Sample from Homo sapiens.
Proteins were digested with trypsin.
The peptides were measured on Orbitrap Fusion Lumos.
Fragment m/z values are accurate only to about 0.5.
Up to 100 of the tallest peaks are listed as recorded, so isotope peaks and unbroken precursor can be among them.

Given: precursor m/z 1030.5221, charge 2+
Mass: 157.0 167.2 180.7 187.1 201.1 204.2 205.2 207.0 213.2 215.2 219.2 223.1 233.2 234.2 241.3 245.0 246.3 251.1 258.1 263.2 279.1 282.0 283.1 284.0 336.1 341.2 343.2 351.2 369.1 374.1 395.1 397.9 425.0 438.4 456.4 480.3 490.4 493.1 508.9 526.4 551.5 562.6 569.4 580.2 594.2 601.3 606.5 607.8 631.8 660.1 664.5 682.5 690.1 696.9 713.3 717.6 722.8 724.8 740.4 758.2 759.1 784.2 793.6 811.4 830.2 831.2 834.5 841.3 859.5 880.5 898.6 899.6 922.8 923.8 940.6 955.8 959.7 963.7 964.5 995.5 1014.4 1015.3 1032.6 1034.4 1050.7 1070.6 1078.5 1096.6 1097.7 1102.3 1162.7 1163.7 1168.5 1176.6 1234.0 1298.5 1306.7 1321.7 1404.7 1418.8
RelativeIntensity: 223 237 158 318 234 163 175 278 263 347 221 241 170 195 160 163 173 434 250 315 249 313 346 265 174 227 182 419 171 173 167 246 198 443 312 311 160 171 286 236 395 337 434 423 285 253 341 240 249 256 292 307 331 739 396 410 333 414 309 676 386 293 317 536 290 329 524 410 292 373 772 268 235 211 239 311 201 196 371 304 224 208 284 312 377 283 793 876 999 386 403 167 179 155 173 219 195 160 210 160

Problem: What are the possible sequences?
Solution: LHM(ox)AGLTASPTPPSSSIITY
Assignment confidence: 0.99
Not ruled out: nothing close

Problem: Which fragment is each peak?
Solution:
ion	m/z
a2	223.1
b2-H2O	233.2
b2	251.1
y2	283.1
b5	526.4
b7	740.4
b8	811.4
b9	898.6
b9 iso1	899.6
y9	964.5
b10	995.5
b11	1096.6
y11	1162.7
y11 iso1	1163.7

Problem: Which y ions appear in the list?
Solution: y2, y9 and y11.

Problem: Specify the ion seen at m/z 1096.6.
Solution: The signal at m/z 1096.6 is annotated b11: the first 11 residues (LHMAGLTASPT), charge 1+.

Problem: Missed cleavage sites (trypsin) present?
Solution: None.

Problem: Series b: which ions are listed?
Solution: b2, b5, b7, b8, b9, b10 and b11.